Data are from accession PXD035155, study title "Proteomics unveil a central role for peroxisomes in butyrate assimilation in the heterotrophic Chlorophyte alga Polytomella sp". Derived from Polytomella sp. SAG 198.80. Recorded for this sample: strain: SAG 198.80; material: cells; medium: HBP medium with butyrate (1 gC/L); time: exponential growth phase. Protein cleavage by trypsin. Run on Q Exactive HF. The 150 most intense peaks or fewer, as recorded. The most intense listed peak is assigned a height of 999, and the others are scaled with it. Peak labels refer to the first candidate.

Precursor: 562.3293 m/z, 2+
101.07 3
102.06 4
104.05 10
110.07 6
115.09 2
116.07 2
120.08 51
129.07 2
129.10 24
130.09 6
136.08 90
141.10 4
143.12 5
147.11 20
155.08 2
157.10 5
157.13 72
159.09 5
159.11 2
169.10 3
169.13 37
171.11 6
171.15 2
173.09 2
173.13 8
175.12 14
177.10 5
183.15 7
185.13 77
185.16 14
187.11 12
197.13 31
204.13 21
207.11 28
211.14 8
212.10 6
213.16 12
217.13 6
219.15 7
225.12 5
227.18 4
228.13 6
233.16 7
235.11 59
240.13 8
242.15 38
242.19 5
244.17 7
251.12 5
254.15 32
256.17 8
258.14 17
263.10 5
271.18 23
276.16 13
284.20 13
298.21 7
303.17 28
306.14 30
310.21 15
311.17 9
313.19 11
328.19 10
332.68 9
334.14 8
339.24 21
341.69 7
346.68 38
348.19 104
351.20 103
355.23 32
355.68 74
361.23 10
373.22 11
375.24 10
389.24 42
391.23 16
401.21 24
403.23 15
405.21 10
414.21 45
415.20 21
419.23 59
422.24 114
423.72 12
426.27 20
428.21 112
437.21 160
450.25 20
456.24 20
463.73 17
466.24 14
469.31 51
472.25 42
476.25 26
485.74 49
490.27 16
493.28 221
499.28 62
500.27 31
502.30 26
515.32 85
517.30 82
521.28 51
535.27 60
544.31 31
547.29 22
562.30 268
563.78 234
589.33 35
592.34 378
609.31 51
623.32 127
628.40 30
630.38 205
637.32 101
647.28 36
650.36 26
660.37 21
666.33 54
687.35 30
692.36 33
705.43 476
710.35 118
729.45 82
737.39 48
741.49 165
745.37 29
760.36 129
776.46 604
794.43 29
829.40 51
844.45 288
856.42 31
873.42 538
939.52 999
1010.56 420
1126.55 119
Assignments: 147.11 (y(1) +K) | 204.13 (y(2) +G) | 351.20 (y(3) +F) | 422.24 (y(4) +A) | 493.28 (y(5) +A) | 592.34 (y(6) +V) | 705.43 (y(7) +I) | 776.46 (y(8) +A) | 939.52 (y(9) +Y) | 1010.56 (y(10) +A) | 185.13 (b(2) +IA) | 348.19 (b(3) +Y) | 419.23 (b(4) +A) | 129.10 (y(1)-H2O) | 130.09 (y(1)-NH3) | 187.11 (y(2)-NH3) | 405.21 (y(4)-NH3) | 476.25 (y(5)-NH3) | 157.13 (a(2)) | 391.23 (a(4)) | 143.12 (internal VA-CO) | 171.11 (internal VA) | 185.16 (internal IV-CO) | 207.11 (internal AY-CO) | 213.16 (internal IV) | 235.11 (internal AY) | 242.15 (internal VAA) | 284.20 (internal AIV) | 306.14 (internal AYA) | 355.23 (internal AIVA) | 120.08 (Imm-F) | 136.08 (Imm-Y)
Proposed peptide: IAYAIVAAFGK 0.99
Modified residues: none; Calculated monoisotopic mass: 1122.6437 Da; Mass error: +0.3 ppm; Backbone bonds with an ion: 10 of 10; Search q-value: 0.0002; Protein: Uncharacterized protein (PPAR00522_LOCUS15600, A0A7S0VAM7); Residues: 192-202; Order not fixed by the main ion series: none